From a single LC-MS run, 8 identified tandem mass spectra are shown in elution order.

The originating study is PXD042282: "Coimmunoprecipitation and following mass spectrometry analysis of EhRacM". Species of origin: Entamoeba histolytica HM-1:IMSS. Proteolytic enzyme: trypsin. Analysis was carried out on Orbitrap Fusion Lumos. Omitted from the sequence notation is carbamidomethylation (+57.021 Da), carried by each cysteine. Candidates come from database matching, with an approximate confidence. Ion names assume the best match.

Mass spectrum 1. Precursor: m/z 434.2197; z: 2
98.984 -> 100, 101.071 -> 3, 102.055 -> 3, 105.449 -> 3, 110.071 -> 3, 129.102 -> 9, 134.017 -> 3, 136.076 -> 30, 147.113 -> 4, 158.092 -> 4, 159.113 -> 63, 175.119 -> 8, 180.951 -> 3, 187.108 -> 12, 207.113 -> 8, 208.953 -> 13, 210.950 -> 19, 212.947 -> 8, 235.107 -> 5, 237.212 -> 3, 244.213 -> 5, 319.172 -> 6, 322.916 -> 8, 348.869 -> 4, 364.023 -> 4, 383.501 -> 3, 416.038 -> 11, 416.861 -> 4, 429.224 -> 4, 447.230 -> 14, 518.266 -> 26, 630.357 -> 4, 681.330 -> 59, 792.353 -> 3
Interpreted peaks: 101.071 immonium Q; 136.076 immonium Y; 158.092 y1-NH3; 159.113 a2; 175.119 y1; 187.108 b2; 207.113 YA-CO internal; 235.107 YA internal; 319.172 y3; 429.224 y4-H2O; 447.230 y4; 518.266 y5; 681.330 y6
Rank 1: SVYAQSGR, probability 0.99
Monoisotopic mass: 866.4246 Da
Mass error: +0.2 ppm
Matched intensity: 53%
From protein: Uncharacterized protein (EHI_049680, C4LUG9)
Position in protein: 374-381
Neutral mass: 866.425 Da

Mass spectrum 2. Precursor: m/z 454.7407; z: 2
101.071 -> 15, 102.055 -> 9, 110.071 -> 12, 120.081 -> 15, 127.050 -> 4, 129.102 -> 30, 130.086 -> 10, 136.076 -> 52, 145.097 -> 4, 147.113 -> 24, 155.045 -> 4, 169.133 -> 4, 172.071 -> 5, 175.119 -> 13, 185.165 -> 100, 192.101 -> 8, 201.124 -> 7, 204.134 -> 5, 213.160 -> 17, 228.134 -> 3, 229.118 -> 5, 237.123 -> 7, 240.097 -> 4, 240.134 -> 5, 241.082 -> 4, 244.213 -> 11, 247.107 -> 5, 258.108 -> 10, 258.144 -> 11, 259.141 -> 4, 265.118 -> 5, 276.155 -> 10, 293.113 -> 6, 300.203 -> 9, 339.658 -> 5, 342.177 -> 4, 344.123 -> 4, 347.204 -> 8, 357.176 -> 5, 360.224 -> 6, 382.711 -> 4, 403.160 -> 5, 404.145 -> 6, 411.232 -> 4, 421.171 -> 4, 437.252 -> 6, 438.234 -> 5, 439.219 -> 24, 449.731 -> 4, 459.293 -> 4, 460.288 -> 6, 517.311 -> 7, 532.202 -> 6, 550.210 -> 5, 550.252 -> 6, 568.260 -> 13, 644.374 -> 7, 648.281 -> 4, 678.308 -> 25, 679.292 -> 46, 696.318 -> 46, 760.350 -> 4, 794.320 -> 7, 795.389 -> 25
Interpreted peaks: 101.071 immonium Q; 102.055 immonium E; 129.102 y1-H2O; 130.086 y1-NH3; 136.076 immonium Y; 147.113 y1; 185.165 a2; 213.160 b2; 228.134 VQ internal; 240.097 QE-H2O internal; 258.108 QE internal; 258.144 y2-H2O; 265.118 EY-CO internal; 276.155 y2; 293.113 EY internal; 339.658 y5-H2O++; 357.176 VQE internal; 403.160 QEY-H2O internal; 421.171 QEY internal; 439.219 y3; 550.210 QEYE internal; 550.252 y4-H2O; 568.260 y4; 678.308 y5-H2O; 679.292 y5-NH3; 696.318 y5; 795.389 y6
Rank 1: LVQEYEK, probability 0.99
Monoisotopic mass: 907.4651 Da
Mass error: +1.9 ppm
Matched intensity: 70%
From protein: Diaphanous protein, putative (EHI_125300, C4M622)
Position in protein: 102-108
Neutral mass: 907.467 Da

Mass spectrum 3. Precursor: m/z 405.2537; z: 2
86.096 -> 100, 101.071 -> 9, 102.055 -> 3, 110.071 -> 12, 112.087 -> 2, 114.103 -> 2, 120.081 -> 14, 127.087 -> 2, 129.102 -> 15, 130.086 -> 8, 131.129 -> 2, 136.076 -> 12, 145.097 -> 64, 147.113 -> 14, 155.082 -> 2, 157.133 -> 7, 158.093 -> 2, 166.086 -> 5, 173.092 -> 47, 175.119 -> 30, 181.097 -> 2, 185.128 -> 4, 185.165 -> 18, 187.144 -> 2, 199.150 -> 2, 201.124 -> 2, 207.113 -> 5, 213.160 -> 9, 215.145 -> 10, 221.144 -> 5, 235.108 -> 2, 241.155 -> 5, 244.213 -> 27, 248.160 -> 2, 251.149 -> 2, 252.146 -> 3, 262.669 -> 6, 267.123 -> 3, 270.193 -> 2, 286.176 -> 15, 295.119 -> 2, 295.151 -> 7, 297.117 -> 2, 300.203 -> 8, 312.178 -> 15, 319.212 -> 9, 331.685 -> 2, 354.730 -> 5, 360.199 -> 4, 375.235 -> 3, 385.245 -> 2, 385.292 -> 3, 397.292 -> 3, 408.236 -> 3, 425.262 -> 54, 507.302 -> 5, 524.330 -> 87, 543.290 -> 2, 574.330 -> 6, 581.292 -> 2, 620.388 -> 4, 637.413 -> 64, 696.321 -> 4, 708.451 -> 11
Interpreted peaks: 86.096 immonium L/I; 110.071 immonium H; 112.087 immonium R-NH3; 145.097 a2; 155.082 b2-H2O; 157.133 AI-CO internal; 158.093 y1-NH3; 173.092 b2; 175.119 y1; 185.128 AI internal; 185.165 IV-CO internal; 213.160 IV internal; 251.149 LH internal; 262.669 y4++; 286.176 b3; 295.151 y2-NH3; 312.178 y2; 319.212 y5++; 354.730 y6++; 385.245 b4; 408.236 y3-NH3; 425.262 y3; 507.302 y4-NH3; 524.330 y4; 620.388 y5-NH3; 637.413 y5; 708.451 y6
Rank 1: TAIVLHR, probability 0.99
Monoisotopic mass: 808.4919 Da
Mass error: +1.1 ppm
Matched intensity: 75%
From protein: EF-hand calcium-binding domain containing protein (EHI_197510, C4LVG7)
Position in protein: 198-204
Neutral mass: 808.493 Da

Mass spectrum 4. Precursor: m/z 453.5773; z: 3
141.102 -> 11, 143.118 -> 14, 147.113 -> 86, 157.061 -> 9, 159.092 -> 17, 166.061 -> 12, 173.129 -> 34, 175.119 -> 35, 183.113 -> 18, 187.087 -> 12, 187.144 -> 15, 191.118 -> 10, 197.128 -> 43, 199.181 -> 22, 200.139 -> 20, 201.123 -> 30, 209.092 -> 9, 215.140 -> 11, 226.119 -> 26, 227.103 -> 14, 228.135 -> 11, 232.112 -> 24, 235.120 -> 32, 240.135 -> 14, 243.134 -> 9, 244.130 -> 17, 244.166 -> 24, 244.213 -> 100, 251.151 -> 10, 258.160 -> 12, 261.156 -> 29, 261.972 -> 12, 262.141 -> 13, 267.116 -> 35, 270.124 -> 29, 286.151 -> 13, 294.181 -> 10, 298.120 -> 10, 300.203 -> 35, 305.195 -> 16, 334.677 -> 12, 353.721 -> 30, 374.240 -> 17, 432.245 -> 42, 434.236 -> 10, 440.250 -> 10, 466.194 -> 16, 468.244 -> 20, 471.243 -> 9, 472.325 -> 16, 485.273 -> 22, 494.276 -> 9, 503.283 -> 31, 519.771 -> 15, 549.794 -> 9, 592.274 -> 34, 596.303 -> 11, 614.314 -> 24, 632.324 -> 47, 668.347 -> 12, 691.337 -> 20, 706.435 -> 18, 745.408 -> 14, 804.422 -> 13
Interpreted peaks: 147.113 y1; 187.087 b3++; 235.120 b4-NH3++; 240.135 b2-H2O; 244.130 y2-NH3; 261.156 y2; 374.240 y3; 468.244 b4-H2O; 485.273 y4-H2O; 503.283 y4; 596.303 b5-H2O; 614.314 b5; 632.324 y5; 745.408 y6
Rank 1: EKDIQIEELNK, probability 0.99
Monoisotopic mass: 1357.7089 Da
Mass error: +0.9 ppm
Matched intensity: 28%
From protein: C2 NT-type domain-containing protein (EHI_169670, C4M8U8)
Position in protein: 326-336
Neutral mass: 1357.710 Da

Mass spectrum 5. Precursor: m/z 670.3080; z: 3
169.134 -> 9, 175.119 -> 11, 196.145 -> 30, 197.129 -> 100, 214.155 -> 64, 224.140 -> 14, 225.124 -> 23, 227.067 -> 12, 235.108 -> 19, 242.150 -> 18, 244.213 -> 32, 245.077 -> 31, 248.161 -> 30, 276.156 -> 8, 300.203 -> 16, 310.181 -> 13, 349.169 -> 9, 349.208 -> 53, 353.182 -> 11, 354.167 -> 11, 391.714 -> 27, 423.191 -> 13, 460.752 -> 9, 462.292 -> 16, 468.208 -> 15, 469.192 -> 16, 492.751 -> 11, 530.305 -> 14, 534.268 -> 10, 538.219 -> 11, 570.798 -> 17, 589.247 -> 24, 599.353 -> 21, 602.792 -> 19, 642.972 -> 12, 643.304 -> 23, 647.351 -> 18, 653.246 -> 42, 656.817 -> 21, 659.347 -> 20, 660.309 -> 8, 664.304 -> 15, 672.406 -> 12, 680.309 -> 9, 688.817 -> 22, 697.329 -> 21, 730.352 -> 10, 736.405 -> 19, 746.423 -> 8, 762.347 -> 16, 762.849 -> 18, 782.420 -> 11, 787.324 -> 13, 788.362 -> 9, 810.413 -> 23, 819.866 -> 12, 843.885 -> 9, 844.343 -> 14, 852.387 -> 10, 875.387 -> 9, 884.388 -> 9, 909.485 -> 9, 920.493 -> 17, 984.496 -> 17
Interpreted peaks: 214.155 a2; 224.140 b2-H2O; 225.124 b2-NH3; 227.067 ED-H2O internal; 242.150 b2; 245.077 ED internal; 248.161 y2; 349.208 y3; 353.182 b3-H2O; 354.167 b3-NH3; 460.752 y8-CH4SO++; 462.292 y4; 468.208 b4-H2O; 469.192 b4-NH3; 492.751 y8++; 570.798 y10-CH4SO++; 599.353 y5; 602.792 y10++; 656.817 y12-CH4SO++; 660.309 y11++; 664.304 p-H2O+++; 680.309 y12-NH3++; 688.817 y12++; 730.352 y13-CH4SO++; 736.405 y6; 762.347 y13++; 762.849 y13++ isotope; 787.324 b7-H2O; 819.866 y14++; 844.343 b8-H2O; 852.387 y15-CH4SO++; 875.387 y15-H2O++; 884.388 y15++; 920.493 y8-CH4SO; 984.496 y8
Rank 1: QIEDFGDGYTM[Oxidation]HHITTK, probability 0.99
Monoisotopic mass: 2007.8996 Da
Mass error: +1.3 ppm
Matched intensity: 53%
From protein: Uncharacterized protein (EHI_173480, C4M6I7)
Position in protein: 94-110
Neutral mass: 2007.902 Da

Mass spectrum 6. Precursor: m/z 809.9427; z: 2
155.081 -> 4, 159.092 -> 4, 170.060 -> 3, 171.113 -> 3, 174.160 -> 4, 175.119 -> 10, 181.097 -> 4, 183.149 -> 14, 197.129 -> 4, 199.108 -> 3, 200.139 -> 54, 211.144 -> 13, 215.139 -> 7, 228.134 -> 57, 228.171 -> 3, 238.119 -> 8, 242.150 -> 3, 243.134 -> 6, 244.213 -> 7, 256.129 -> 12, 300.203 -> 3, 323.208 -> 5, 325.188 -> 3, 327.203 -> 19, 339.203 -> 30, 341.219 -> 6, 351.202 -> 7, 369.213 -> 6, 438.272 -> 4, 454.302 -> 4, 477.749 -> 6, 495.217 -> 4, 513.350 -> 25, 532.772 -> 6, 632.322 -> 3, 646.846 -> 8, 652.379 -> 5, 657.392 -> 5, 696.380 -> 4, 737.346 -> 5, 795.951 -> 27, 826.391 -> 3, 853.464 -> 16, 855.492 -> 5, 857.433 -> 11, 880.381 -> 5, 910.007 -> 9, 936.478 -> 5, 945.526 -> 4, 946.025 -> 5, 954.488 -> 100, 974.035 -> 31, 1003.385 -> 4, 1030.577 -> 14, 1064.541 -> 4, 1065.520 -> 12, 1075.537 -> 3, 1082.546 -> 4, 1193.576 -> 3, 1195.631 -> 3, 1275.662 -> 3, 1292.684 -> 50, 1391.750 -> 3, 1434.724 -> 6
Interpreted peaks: 183.149 PI-CO internal; 197.129 VP internal; 200.139 a2; 211.144 PI internal; 215.139 EL-CO internal; 228.134 b2; 242.150 IQ internal; 243.134 EL internal; 327.203 b3; 339.203 PIQ internal; 438.272 VPIQ internal; 477.749 y9++; 495.217 PPQGD internal; 532.772 y10-H2O++; 632.322 y6; 646.846 y12++; 696.380 y13++; 857.433 y8; 936.478 y9-H2O; 954.488 y9; 1064.541 y10-H2O; 1065.520 y10-NH3; 1082.546 y10; 1195.631 y11; 1275.662 y12-NH3; 1292.684 y12; 1391.750 y13
Rank 1: NIVPIQPPQGDELAK, probability 0.99
Monoisotopic mass: 1617.8726 Da
Mass error: -1.1 ppm
Matched intensity: 62%
From protein: Rho-related protein racG (RACG, O76321)
Position in protein: 133-147
Neutral mass: 1617.871 Da

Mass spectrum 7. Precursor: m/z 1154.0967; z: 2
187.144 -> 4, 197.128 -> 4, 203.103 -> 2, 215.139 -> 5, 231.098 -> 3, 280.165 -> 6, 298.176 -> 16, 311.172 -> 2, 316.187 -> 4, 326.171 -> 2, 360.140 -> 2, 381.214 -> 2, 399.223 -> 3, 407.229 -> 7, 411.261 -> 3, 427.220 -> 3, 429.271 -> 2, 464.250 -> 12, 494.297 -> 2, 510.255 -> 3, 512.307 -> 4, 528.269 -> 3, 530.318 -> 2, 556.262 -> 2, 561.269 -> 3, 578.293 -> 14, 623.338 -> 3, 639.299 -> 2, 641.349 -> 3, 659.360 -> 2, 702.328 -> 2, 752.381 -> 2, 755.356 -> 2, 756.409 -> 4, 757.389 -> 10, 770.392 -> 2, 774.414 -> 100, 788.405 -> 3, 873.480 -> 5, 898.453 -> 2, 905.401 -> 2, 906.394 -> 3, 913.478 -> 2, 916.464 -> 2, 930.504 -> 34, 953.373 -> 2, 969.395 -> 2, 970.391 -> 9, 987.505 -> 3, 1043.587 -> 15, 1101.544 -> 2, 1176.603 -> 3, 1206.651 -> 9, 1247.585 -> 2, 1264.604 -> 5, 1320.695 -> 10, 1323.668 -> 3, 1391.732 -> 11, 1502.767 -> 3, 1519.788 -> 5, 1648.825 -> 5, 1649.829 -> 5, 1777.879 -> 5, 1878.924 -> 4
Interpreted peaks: 187.144 a2; 197.128 b2-H2O; 203.103 TT internal; 215.139 b2; 231.098 TE internal; 298.176 b3-H2O; 311.172 PVN internal; 316.187 b3; 360.140 TEE internal; 407.229 y3; 411.261 b4-H2O; 429.271 b4; 464.250 y4; 512.307 b5-H2O; 530.318 b5; 561.269 y5-NH3; 578.293 y5; 641.349 b6-H2O; 659.360 b6; 757.389 y7-NH3; 770.392 b7-H2O; 774.414 y7; 788.405 b7; 873.480 y8; 898.453 b8-H2O; 913.478 y9-NH3; 916.464 b8; 930.504 y9; 987.505 b9; 1043.587 y10; 1101.544 b10; 1206.651 y11; 1247.585 b11-NH3; 1264.604 b11; 1320.695 y12; 1391.732 y13; 1502.767 y14-NH3; 1519.788 y14; 1648.825 y15; 1649.829 y15 isotope; 1777.879 y16; 1878.924 y17
Rank 1: LTTLTEEQANYIGVPVNGPYK, probability 0.99
Monoisotopic mass: 2306.1794 Da
Mass error: -0.3 ppm
Matched intensity: 84%
From protein: Adenosylhomocysteinase (EHI_068250, C4LU18)
Position in protein: 440-460
Neutral mass: 2306.179 Da

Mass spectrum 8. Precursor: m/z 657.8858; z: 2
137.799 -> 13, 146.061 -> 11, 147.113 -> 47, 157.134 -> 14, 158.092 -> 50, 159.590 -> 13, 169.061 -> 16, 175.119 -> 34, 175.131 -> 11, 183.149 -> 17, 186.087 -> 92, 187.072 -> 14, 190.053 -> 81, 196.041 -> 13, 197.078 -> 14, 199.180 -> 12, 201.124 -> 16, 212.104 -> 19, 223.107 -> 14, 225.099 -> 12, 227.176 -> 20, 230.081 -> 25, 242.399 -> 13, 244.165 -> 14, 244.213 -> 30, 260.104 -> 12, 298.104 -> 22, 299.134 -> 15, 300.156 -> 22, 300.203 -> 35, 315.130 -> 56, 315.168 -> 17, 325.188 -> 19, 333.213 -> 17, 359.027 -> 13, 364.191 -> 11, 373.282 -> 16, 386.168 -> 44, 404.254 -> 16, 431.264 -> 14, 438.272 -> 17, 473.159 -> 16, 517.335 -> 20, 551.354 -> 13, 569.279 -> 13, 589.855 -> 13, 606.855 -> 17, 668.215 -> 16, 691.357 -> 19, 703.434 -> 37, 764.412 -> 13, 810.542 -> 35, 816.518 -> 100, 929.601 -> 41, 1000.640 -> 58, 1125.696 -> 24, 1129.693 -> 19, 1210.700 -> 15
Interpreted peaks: 147.113 y1; 158.092 a2; 169.061 b2-NH3; 186.087 b2; 199.180 IL-CO internal; 201.124 LS internal; 227.176 IL internal; 298.104 b3-NH3; 315.130 b3; 333.213 y3; 386.168 b4; 404.254 y4; 517.335 y5; 703.434 y7; 816.518 y8; 929.601 y9; 1000.640 y10; 1129.693 y11
Rank 1: NAEAILSVLASVK, probability 0.99
Monoisotopic mass: 1313.7555 Da
Mass error: +1.2 ppm
Matched intensity: 48%
From protein: Actin-related protein 2/3 complex subunit 5 (EHI_103440, B1N2Q5)
Position in protein: 55-67
Neutral mass: 1313.757 Da